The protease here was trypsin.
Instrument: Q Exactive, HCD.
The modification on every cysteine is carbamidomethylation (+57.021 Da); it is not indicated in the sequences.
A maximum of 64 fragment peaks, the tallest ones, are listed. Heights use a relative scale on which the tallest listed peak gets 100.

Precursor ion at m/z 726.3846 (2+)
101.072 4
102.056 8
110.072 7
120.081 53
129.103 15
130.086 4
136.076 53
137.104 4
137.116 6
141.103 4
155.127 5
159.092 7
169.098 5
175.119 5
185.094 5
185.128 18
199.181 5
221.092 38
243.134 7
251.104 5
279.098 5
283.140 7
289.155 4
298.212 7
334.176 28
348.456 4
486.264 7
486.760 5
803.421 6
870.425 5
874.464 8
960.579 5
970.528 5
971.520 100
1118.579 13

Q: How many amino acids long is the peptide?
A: Residues: 12.

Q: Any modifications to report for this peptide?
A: Yes, namely a heavy SILAC label on R12.

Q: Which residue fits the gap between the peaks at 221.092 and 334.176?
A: The gap equals 113.084 and corresponds to leucine or isoleucine (L/I), which has a residue mass of 113.084.

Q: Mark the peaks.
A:
m/z 185.128: y1 +R[Label:13C(6)15N(4)]
m/z 298.212: y2 +L
m/z 803.421: y6
m/z 874.464: y7 +A
m/z 971.520: y8 +P
m/z 486.264: y8^2
m/z 1118.579: y9 +F
m/z 221.092: b2 +YG
m/z 334.176: b3 +L
m/z 141.103: internal PA-CO
m/z 169.098: internal PA
m/z 243.134: internal EL
m/z 283.140: internal PAN
m/z 102.056: Imm-E
m/z 120.081: Imm-F
m/z 136.076: Imm-Y

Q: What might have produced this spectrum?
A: {"YGLFPANYVELR[Label:13C(6)15N(4)]": "99%"}

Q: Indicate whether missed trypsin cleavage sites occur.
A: Zero.

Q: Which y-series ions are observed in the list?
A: y1, y2, y6, y7, y8 and y9.

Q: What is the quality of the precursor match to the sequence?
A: The calculated m/z is 726.3815, so the error is +4.3 ppm.

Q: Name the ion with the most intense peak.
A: m/z 971.520 corresponds to y8, i.e. the last 8 residues (PANYVELR), charge 1+.